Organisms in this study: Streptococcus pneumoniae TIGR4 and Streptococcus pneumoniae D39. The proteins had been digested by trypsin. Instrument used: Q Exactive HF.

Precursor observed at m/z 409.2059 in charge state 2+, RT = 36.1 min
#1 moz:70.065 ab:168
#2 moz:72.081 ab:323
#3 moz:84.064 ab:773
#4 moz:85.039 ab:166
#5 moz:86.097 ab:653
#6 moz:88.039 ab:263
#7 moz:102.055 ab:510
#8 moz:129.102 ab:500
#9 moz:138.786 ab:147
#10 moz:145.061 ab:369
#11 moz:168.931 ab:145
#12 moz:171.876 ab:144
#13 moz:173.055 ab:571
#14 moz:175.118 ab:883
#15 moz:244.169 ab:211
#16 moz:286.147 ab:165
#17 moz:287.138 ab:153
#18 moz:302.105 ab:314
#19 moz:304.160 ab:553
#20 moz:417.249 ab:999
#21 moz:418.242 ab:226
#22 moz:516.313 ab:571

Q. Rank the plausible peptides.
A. DGEVIER
Conf.: secure
Other possibilities: none close

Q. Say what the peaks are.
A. imm. V at 72.081 | imm. L/I at 86.097 | a1 at 88.039 | imm. E at 102.055 | a2 at 145.061 | b2 at 173.055 | y1 at 175.118 | y2-H2O at 286.147 | y2-NH3 at 287.138 | y2 at 304.160 | y3 at 417.249 | y4 at 516.313

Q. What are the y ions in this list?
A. y1, y2, y3 and y4.

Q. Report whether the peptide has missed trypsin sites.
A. No.

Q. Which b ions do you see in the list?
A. b2.

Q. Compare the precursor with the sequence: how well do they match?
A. Calculated m/z: 409.2061; error: -0.6 ppm.